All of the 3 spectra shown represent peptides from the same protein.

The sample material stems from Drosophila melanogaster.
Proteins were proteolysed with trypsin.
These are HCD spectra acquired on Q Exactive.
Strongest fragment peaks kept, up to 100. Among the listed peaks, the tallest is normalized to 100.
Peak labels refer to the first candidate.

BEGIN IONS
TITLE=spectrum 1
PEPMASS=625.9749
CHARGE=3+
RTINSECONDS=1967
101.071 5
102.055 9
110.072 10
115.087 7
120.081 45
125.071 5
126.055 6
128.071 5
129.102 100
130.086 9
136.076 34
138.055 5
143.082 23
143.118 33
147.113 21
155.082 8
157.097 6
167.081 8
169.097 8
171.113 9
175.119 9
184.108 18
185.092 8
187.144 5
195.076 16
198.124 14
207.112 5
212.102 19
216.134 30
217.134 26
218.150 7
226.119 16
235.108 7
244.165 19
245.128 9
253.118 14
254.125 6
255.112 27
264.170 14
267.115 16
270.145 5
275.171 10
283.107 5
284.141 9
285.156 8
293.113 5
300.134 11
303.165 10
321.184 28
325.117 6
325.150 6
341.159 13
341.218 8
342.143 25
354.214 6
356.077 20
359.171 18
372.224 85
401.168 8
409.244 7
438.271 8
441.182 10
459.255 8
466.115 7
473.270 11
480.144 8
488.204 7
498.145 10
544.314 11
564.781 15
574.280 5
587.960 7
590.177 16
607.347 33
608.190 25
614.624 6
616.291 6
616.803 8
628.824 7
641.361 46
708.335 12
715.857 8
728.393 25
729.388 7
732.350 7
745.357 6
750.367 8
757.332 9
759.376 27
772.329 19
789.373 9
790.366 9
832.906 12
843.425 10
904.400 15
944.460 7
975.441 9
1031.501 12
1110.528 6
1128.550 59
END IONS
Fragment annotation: y1 +K at 147.113, y2 +A at 218.150, y3 +G at 275.171, y4 +P at 372.224, y5 +T at 473.270, y6 +A at 544.314, y7 +P at 641.361, y7++ at 321.184, y8 +S at 728.393, y9 +D at 843.425, y10 +T at 944.460, y11 +S at 1031.501, y12 +P at 1128.550, y12++ at 564.781, y13++ +K at 628.824, y15++ +SS at 715.857, y16++ +S at 759.376, y17++ +F at 832.906, y18+++ +P at 587.960, b2 +NP at 212.102, b3 +F at 359.171, y1-H2O at 129.102, y1-NH3 at 130.086, y4-H2O at 354.214, y16-H2O++ at 750.367, b2-NH3 at 195.076, b3-H2O at 341.159, b3-NH3 at 342.143, a2 at 184.108, PGA internal at 226.119, PAT internal at 270.145, SSK-H2O internal at 285.156, SSK internal at 303.165, PSTD internal at 401.168, immonium F at 120.081
Sequence: NPFSSSKPSTDSPATPGAK
Estimated confidence: almost certain
Could also be: none

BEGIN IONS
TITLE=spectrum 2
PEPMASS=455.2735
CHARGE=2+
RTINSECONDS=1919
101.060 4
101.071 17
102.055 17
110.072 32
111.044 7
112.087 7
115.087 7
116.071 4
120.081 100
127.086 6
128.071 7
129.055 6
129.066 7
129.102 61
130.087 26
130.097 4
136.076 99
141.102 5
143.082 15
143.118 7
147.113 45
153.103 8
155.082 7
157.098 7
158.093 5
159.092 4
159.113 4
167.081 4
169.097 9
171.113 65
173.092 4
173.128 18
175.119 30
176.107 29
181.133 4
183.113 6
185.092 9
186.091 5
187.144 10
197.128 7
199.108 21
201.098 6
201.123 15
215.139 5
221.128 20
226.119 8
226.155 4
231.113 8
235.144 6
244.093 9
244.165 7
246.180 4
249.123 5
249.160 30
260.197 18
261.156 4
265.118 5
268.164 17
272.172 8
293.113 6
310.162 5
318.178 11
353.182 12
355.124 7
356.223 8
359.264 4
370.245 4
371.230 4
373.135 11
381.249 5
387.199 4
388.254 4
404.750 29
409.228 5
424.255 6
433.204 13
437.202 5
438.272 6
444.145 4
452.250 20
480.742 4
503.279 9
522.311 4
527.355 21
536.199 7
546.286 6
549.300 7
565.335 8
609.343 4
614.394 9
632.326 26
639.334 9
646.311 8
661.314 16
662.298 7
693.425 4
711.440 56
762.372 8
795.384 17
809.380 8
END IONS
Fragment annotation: y1 +K at 147.113, y2 +I at 260.197, y3 +V at 359.264, y5 +PA at 527.355, y7 +PS at 711.440, y7++ at 356.223, y8++ +P at 404.750, b2 +TP at 199.108, y1-H2O at 129.102, y1-NH3 at 130.087, y7-H2O at 693.425, a2 at 171.113, a3 at 268.164, PSPA internal at 353.182, PAVI internal at 381.249, PSPAV internal at 452.250, PPSPAV internal at 549.300, PSPAVI internal at 565.335
Sequence: TPPSPAVIK
Estimated confidence: almost certain
Could also be: none

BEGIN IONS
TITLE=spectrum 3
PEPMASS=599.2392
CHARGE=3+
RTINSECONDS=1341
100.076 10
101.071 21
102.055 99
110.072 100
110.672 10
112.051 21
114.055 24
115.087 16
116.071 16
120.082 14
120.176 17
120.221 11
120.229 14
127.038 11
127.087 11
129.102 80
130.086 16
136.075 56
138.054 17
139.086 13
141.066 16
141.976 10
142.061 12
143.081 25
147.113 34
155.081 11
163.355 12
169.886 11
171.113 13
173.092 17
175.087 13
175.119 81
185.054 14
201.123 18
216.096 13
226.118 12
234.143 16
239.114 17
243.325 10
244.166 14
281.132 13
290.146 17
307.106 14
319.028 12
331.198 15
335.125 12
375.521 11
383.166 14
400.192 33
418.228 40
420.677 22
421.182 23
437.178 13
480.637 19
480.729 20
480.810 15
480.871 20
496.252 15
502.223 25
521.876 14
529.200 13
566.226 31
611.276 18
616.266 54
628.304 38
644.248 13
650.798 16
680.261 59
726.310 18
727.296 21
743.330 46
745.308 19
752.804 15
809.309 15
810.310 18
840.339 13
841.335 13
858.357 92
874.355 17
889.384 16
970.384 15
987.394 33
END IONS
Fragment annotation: y1 +R at 175.119, y2 +D at 290.146, y3 +M[+15.9949] at 437.178, y4 +E at 566.226, y5 +N at 680.261, y6 +E at 809.309, b3 +QRD at 400.192, b5 +ID at 628.304, b6 +D at 743.330, b7 +D at 858.357, b8 +E at 987.394, y4-CH4SO at 502.223, y5-CH4SO at 616.266, y6-CH4SO at 745.308, y7-CH4SO at 874.355, b3-NH3 at 383.166, b4-NH3 at 496.252, b5-NH3 at 611.276, b6-NH3 at 726.310, b7-H2O at 840.339, b7-NH3 at 841.335, b7-H2O++ at 420.677, b8-NH3 at 970.384, a1 at 101.071, immonium E at 102.055, b7-H2O++ M+1 at 421.182
Sequence: QRDIDDDEENEM[+15.9949]DR
Estimated confidence: almost certain
Could also be: none

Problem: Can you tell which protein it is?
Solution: Ubiquitin carboxyl-terminal hydrolase 36 (scny, Q9VRP5).

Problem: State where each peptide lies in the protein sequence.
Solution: TPPSPAVIK (782-790), NPFSSSKPSTDSPATPGAK (832-850), QRDIDDDEENEMDR (921-934).

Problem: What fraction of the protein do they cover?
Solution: Covered residues: 42/1038 (4%).